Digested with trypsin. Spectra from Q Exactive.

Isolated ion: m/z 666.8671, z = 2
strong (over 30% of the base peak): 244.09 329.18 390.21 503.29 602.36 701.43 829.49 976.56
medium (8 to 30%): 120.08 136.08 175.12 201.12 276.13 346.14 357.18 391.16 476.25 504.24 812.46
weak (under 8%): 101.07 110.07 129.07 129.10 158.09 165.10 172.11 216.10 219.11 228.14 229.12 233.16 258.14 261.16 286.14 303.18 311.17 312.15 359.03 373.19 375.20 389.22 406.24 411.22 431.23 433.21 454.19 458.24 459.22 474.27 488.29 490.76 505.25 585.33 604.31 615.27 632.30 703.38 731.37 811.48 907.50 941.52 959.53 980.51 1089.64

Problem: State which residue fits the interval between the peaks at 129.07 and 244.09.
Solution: Subtraction gives 115.02, which matches the residue mass of aspartate (D) (115.03).

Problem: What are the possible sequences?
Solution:
- AGDIFQVVLSQR (confidence 0.99)

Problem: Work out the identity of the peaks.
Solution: 976.56 y8 | 244.09 b3 | 829.49 y7 | 602.36 y5 | 701.43 y6 | 329.18 a4 | 503.29 y4 | 390.21 y3 | 357.18 b4 | 276.13 int FQ | 120.08 imm F | 201.12 int LS | 175.12 y1 | 812.46 y7-NH3 | 129.07 b2 | 731.37 b7 | 959.53 y8-NH3 | 303.18 y2 | 233.16 int IF-CO | 261.16 int IF | 632.30 b6 | 389.22 int IFQ | 286.14 int GDI | 101.07 a2 | 375.20 int FQV | 1089.64 y9 | 811.48 y7-H2O | 406.24 y7-H2O^2 | 229.12 int DI | 373.19 y3-NH3 | 228.14 int QV | 585.33 y5-NH3 | 615.27 b6-NH3 | 433.21 int GDIF | 216.10 a3 | 703.38 a7 | 474.27 int FQVV | 604.31 a6 | 488.29 int IFQV | 158.09 y1-NH3

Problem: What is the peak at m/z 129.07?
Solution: Ion: b2. m/z: 129.07. Corresponds to the first 2 residues (AG), charge 1+.

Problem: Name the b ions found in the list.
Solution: b2, b3, b4, b6 and b7.

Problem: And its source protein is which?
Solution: Anthranilate synthase component 1 (trpE, A0A9W6LS70, Methylocystis echinoides), residues 251 to 262 (not unique: other genes encoding it, 1).